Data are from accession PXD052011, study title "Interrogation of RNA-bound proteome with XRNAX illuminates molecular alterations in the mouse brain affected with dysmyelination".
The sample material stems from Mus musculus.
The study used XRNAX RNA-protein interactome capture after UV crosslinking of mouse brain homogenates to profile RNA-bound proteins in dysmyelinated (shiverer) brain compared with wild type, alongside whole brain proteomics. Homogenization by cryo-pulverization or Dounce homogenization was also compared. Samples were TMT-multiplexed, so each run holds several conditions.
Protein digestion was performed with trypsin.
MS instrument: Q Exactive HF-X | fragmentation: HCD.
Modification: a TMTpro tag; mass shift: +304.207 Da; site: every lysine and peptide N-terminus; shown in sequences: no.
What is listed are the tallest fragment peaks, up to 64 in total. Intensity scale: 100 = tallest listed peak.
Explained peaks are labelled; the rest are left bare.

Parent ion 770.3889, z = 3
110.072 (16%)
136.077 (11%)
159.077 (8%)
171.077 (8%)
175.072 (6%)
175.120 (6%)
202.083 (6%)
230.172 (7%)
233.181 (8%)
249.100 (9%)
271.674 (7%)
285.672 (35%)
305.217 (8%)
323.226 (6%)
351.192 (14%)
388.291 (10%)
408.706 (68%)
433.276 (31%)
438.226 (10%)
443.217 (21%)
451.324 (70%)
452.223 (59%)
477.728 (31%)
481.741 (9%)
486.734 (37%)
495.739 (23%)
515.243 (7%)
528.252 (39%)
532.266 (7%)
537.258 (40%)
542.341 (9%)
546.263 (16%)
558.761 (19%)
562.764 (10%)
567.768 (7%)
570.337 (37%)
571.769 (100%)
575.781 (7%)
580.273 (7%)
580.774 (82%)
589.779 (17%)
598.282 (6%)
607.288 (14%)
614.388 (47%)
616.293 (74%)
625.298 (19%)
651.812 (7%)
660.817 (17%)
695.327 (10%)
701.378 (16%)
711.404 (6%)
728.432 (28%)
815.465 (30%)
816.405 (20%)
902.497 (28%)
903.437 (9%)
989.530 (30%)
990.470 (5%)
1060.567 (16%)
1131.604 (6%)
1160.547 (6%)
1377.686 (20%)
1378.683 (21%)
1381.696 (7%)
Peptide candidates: unidentified
Neutral mass: 2308.145 Da